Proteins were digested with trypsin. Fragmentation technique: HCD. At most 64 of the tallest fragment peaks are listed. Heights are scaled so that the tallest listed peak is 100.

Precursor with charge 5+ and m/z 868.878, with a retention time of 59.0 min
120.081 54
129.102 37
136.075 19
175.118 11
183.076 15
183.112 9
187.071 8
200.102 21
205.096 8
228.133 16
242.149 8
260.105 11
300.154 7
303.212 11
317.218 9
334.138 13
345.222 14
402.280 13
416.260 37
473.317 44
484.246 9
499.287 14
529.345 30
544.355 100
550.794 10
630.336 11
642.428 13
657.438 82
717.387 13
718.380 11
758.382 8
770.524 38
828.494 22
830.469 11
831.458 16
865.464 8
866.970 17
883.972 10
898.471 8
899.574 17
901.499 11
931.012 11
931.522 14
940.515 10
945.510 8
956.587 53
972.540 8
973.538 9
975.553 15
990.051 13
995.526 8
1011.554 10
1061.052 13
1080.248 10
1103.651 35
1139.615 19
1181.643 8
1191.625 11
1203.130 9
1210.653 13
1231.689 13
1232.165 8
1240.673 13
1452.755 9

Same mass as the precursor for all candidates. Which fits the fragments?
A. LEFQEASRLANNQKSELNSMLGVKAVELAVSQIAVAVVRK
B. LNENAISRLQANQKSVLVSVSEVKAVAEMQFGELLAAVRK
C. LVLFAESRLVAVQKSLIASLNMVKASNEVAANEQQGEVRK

B = LNENAISRLQANQKSVLVSVSEVKAVAEMQFGELLAAVRK.

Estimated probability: 0.99
Peak assignments:
544.355 y5
657.438 y6
120.081 imm F
956.587 y9
473.317 y4
770.524 y7
129.102 y1-H2O
1103.651 y10
200.102 int(QA)
1139.615 b10
899.574 y8
866.970 y16++
228.133 b2
831.458 y15++
931.522 b17-H2O++
990.051 b18++
334.138 int(FGE)
402.280 y3
1240.673 b23++
1210.653 b11
931.012 y17++
260.105 int(MQ)
303.212 y2
940.515 b17++
1011.554 b9
883.972 b16++
1452.755 b13
898.471 b8
187.071 int(GE)
205.096 int(FG)
1232.165 b23-NH3++
242.149 int(LQ)
1181.643 y22++
865.464 prec-NH3^5
300.154 int(VAE)